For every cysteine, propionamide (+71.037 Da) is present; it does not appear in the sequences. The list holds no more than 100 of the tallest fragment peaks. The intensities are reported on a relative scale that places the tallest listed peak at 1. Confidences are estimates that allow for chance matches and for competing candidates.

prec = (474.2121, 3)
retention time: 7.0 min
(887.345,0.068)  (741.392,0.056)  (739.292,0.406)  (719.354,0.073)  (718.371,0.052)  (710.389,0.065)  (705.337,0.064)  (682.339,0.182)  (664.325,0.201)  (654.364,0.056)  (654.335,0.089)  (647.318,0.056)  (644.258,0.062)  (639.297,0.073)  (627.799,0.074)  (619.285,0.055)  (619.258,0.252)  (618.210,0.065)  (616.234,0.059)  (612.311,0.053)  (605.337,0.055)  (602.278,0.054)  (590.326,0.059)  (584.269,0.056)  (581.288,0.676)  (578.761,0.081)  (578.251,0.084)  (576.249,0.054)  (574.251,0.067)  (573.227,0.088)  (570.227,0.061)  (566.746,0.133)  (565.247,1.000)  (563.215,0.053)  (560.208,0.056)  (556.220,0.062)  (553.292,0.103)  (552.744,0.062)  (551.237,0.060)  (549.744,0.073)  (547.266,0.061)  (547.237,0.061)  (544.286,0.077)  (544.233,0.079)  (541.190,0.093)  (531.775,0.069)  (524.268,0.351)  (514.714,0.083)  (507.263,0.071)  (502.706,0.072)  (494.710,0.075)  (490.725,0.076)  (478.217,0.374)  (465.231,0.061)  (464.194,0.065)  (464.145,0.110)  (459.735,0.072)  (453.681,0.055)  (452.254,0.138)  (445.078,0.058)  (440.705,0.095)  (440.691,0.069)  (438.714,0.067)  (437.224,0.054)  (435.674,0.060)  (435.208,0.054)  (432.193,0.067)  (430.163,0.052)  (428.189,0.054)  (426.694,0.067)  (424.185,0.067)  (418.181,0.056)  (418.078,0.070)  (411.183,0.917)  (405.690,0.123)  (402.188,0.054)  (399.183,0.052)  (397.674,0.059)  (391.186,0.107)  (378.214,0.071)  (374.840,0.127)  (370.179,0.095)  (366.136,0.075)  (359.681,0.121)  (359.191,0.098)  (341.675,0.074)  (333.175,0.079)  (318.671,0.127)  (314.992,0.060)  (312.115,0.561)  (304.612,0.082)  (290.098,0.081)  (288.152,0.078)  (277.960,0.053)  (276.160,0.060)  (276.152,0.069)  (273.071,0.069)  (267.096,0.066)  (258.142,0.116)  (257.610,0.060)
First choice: CHVIGTCSSDEK
Chance of being right: 99%
Modifications: only the fixed ones
Cleavages seen: 9 of 11
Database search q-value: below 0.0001
From protein: Prostaglandin reductase 3 (PTGR3, Q8N4Q0)
Location: 198-209
Stretches of unproven order: C1-H2, E11-K12
Fragment ions: y2-H2O (258.142), y2 (276.152), int. SSD (290.098), b2 (312.115), b6^2 (341.675), y3 (391.186), b3 (411.183), int. CSSD (464.145), y4 (478.217), b4 (524.268), y5-H2O (547.237), a5 (553.292), y5 (565.247), b5 (581.288), b6-H2O (664.325), b6 (682.339), y6 (739.292)

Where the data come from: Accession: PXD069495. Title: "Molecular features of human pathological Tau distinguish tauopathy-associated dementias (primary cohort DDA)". Derived from Homo sapiens. Experimental condition: material: cerebral cortex; clinical group: chronic traumatic encephalopathy; extract: sarkosyl-insoluble fraction. The proteins were cleaved with trypsin. Spectra were acquired on timsTOF Pro.